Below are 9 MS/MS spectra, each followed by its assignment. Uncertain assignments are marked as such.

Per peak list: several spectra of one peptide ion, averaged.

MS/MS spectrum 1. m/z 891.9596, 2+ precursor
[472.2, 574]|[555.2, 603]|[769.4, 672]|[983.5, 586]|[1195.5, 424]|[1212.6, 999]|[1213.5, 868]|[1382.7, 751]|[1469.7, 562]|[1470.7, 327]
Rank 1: VDVSGLQTDVTLASYSK, 0.90
Annotated peaks: 1212.6 -> y11, 1213.5 -> y11 isotope, 1382.7 -> y13, 769.4 -> y7, 555.2 -> y5, 983.5 -> y9, 1469.7 -> y14, 1195.5 -> y11-NH3, 1470.7 -> y14 isotope

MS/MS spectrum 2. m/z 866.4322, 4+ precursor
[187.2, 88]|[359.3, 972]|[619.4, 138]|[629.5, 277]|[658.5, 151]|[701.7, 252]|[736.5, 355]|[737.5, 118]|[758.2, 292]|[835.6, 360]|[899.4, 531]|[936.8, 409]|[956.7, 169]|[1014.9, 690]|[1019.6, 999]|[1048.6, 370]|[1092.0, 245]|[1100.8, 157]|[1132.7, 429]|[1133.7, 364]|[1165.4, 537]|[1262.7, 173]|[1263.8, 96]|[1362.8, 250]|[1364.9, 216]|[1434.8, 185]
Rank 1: RSGEYM[Oxidation]THAPLGSLNSVGGVATEINAVNYVSPR, 0.60; else other, 0.40
Annotated peaks: 1019.6 -> y9, 359.3 -> y3, 1132.7 -> y10, 1133.7 -> y10 isotope, 1362.8 -> y12, 1364.9 -> b27(2+)

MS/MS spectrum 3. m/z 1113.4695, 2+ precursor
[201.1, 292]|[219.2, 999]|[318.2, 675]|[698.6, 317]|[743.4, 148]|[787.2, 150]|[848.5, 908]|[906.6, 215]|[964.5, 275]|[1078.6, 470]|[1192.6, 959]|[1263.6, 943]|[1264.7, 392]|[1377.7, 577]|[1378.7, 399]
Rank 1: VFAESADENANDDALEDSDAK, 0.90
Annotated peaks: 219.2 -> a2, 1192.6 -> y11, 1263.6 -> y12, 848.5 -> y8, 318.2 -> b3, 1377.7 -> y13, 1078.6 -> y10, 1264.7 -> y12 isotope, 201.1 -> y2-NH3

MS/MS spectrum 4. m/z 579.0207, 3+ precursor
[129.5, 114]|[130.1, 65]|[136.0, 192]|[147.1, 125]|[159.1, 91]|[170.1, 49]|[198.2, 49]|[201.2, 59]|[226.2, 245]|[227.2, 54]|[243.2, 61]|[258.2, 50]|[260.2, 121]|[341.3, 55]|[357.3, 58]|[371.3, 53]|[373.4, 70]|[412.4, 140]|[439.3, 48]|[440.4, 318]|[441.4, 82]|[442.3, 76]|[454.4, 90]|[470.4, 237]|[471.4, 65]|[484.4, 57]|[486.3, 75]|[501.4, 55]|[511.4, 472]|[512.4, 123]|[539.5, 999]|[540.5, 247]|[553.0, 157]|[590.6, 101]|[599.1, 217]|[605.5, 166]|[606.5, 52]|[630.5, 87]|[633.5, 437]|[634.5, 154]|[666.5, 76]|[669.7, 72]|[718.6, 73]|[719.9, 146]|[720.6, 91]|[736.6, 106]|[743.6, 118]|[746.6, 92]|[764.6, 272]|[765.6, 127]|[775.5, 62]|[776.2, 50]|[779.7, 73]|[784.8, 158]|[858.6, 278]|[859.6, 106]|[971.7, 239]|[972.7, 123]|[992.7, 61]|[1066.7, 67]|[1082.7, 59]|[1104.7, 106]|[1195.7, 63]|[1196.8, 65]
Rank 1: RLAVVPQLDIEQILK, 0.99
Annotated peaks: 539.5 -> b5, 511.4 -> a5, 440.4 -> b4, 858.6 -> y7, 764.6 -> b7, 540.5 -> b5 isotope, 971.7 -> y8, 599.1 -> y10(2+), 136.0 -> b2(2+), 412.4 -> a4, 765.6 -> b7 isotope, 147.1 -> y1, 972.7 -> y8 isotope, 260.2 -> y2, 743.6 -> y6, 859.6 -> y7 isotope, 746.6 -> b7-H2O, 630.5 -> y5, 441.4 -> b4 isotope, 486.3 -> y8(2+), 373.4 -> y3, 130.1 -> y1-NH3, 1196.8 -> y10, 243.2 -> y2-NH3, 992.7 -> b9, 1082.7 -> y9-NH3, 484.4 -> y4-NH3, 501.4 -> y4, 341.3 -> b3, 439.3 -> b8(2+)

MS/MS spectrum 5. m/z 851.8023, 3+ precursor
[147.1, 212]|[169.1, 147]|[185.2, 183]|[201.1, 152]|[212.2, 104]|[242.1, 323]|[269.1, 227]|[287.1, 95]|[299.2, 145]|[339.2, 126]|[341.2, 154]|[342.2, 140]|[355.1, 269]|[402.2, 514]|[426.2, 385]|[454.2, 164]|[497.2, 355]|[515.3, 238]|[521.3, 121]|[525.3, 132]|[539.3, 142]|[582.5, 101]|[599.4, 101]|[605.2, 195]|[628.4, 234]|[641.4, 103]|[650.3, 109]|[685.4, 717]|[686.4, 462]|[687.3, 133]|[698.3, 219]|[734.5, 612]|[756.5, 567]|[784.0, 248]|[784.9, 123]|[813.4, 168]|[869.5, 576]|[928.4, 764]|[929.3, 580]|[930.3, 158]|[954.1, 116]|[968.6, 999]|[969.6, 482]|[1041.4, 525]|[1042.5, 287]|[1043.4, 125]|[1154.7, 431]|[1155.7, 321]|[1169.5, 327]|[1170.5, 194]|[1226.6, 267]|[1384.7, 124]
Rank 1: SHLVFNDDIQ[Deamidated]GTASVVLAGLLAALK, 0.95
Annotated peaks: 968.6 -> y10, 928.4 -> b8, 685.4 -> y7, 929.3 -> b8 isotope, 869.5 -> y9, 756.5 -> y8, 1041.4 -> b9, 402.2 -> y4, 969.6 -> y10 isotope, 1154.7 -> y12, 497.2 -> y5-H2O, 242.1 -> y2-H2O, 1155.7 -> y12 isotope, 1042.5 -> b9 isotope, 515.3 -> y5, 628.4 -> y6, 698.3 -> b6, 147.1 -> y1, 813.4 -> b7, 521.3 -> b9(2+)

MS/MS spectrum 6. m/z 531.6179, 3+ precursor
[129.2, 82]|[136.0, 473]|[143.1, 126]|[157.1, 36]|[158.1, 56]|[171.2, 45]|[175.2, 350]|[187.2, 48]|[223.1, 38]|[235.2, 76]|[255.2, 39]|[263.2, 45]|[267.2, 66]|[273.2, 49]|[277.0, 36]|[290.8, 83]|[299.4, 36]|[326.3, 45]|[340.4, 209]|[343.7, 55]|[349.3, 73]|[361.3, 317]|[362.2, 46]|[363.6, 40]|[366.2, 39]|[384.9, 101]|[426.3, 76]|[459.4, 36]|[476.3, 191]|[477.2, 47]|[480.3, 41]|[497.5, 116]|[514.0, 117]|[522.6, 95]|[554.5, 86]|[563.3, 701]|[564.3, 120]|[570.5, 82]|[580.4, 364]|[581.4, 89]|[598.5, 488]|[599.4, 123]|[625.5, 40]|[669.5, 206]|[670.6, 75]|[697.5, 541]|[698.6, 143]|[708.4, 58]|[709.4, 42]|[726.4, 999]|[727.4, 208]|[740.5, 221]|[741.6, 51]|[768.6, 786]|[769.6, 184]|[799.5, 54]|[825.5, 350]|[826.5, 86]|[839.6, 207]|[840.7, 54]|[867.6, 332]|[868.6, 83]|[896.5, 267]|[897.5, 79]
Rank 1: RLGVATVAVYSDADR, 0.99
Annotated peaks: 726.4 -> y6, 768.6 -> b8, 563.3 -> y5, 697.5 -> b7, 598.5 -> b6, 580.4 -> b6-H2O, 175.2 -> y1, 825.5 -> y7, 867.6 -> b9, 361.3 -> y3, 896.5 -> y8, 340.4 -> b7-H2O(2+), 727.4 -> y6 isotope, 476.3 -> y4, 769.6 -> b8 isotope, 698.6 -> b7 isotope, 599.4 -> b6 isotope, 564.3 -> y5 isotope, 497.5 -> b5, 384.9 -> b8(2+), 826.5 -> y7 isotope, 868.6 -> b9 isotope, 570.5 -> a6, 129.2 -> a1, 897.5 -> y8 isotope, 426.3 -> b4, 349.3 -> b7(2+), 708.4 -> y6-H2O, 477.2 -> y4 isotope, 362.2 -> y3 isotope, 480.3 -> b5-NH3, 299.4 -> a3

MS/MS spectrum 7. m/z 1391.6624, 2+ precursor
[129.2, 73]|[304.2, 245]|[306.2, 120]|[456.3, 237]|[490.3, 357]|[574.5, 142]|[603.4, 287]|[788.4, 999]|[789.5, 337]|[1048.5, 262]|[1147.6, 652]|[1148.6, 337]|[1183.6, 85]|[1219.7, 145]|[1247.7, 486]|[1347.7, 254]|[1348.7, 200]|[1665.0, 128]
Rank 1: RPASNM[Oxidation]DPYVVTGM[Oxidation]IAETTILWNGN, 0.90
Annotated peaks: 788.4 -> b7, 1147.6 -> b10, 490.3 -> y4, 789.5 -> b7 isotope, 1148.6 -> b10 isotope, 603.4 -> y5, 1048.5 -> b9, 1347.7 -> b12, 304.2 -> y3, 1348.7 -> b12 isotope, 1665.0 -> b15, 129.2 -> a1

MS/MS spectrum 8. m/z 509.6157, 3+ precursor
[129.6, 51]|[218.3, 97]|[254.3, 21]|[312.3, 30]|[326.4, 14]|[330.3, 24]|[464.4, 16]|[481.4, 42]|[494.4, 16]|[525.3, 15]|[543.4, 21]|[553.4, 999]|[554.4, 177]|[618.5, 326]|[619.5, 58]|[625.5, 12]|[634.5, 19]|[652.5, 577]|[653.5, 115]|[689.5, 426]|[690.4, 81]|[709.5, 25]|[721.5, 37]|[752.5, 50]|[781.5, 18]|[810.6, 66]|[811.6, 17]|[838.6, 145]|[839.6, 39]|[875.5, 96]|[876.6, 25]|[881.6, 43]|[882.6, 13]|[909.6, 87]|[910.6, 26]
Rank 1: RPLADVWALDTAAK, 0.99
Annotated peaks: 553.4 -> b5, 652.5 -> b6, 689.5 -> y7, 618.5 -> y6, 554.4 -> b5 isotope, 838.6 -> b7, 653.5 -> b6 isotope, 218.3 -> y2, 875.5 -> y8, 909.6 -> b8, 690.4 -> y7 isotope, 619.5 -> y6 isotope, 839.6 -> b7 isotope, 910.6 -> b8 isotope, 876.6 -> y8 isotope, 254.3 -> b2

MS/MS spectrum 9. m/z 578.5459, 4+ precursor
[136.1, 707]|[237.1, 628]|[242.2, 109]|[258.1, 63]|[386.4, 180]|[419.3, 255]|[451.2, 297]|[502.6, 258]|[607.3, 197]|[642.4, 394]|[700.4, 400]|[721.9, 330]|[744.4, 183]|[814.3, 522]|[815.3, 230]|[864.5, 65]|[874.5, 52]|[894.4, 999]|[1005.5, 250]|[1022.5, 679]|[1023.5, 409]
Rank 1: VHVDAYSVASFIQGHEWIPR, 0.90
Annotated peaks: 894.4 -> y7, 136.1 -> Y immonium, 1022.5 -> y8, 237.1 -> b2, 814.3 -> y14(2+), 1023.5 -> y8 isotope, 700.4 -> y5, 451.2 -> b4, 419.3 -> y6(2+), 1005.5 -> y8-NH3, 744.4 -> a7

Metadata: The sample was obtained from Zea mays. Fragmentation | HCD. Fragment tolerance: 0.5 m/z.